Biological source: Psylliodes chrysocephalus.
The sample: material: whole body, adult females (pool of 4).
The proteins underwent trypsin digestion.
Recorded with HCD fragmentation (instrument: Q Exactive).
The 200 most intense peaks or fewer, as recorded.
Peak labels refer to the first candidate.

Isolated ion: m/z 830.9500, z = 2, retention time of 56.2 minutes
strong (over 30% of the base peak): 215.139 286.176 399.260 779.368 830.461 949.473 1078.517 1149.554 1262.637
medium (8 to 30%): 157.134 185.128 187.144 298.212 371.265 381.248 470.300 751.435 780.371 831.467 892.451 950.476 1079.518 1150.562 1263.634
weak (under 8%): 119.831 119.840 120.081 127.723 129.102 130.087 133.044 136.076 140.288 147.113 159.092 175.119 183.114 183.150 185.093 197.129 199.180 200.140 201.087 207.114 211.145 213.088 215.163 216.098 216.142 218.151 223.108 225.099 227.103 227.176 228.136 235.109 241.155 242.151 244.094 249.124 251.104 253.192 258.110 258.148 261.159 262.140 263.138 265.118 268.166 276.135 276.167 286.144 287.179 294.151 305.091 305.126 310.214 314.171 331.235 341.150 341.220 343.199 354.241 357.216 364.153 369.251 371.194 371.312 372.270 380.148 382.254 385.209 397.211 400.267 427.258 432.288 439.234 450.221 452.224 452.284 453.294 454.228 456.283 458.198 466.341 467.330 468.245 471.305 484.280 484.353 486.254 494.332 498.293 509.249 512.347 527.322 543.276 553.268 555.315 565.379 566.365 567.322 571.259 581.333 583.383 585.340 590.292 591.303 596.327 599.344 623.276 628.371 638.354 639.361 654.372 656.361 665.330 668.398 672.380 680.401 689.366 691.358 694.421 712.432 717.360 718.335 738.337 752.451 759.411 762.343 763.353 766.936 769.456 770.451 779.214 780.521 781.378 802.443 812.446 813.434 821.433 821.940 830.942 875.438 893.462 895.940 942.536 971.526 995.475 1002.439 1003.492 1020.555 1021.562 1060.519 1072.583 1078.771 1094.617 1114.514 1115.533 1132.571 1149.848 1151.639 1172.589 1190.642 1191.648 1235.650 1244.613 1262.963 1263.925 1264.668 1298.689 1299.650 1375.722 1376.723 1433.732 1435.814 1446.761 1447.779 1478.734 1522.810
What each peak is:
mz,ion
136.08,Imm-Y
157.13,internal-IA-CO
175.12,y(1)
183.15,internal-IP-CO
185.13,internal-IA
187.14,a(2)
197.13,b(2)-H2O
199.18,internal-II-CO
201.09,internal-AE
211.15,internal-IP
215.14,b(2)
216.10,internal-EN-CO
216.14,b(2) 13C
227.10,internal-PE
227.18,internal-II
244.09,internal-EN
258.11,internal-AEG
265.12,internal-YT
268.17,b(3)-H2O
276.17,y(2)
286.18,b(3)
287.18,b(3) 13C
298.21,internal-IAI
314.17,internal-IAE
369.25,internal-AIIA
371.19,internal-IAEG
371.27,a(4)
372.27,a(4) 13C
381.25,b(4)-H2O
382.25,b(4)-H2O 13C
397.21,internal-EGIP
399.26,b(4)
400.27,b(4) 13C
427.26,internal-IIAE
439.23,y(3)
454.23,internal-IPEN
484.35,a(5)
494.33,b(5)-H2O
512.35,b(5)
553.27,y(4)
583.38,b(6)
751.44,b(8)-H2O
762.34,y(6)-NH3
763.35,y(6)-NH3 13C
779.37,y(6)
780.37,y(6) 13C
781.38,y(6) 13C2
892.45,y(7)
893.46,y(7) 13C
949.47,y(8)
950.48,y(8) 13C
1078.52,y(9)
1079.52,y(9) 13C
1149.55,y(10)
1150.56,y(10) 13C
1262.64,y(11)
1263.63,y(11) 13C
1375.72,y(12)
1376.72,y(12) 13C
1446.76,y(13)
Hits:
1) TIAIIAEGIPENYTR, near certain
Chemical formula: C74H121N19O24
Bond coverage: 12 of 14
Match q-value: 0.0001
Protein match: ATP-citrate synthase (PSYICH_LOCUS3022, A0A9P0CK62)
Protein positions: 591-605
Precursor neutral mass: 1659.885 Da
Residues whose order the peaks leave open: T1-I2, P10-E11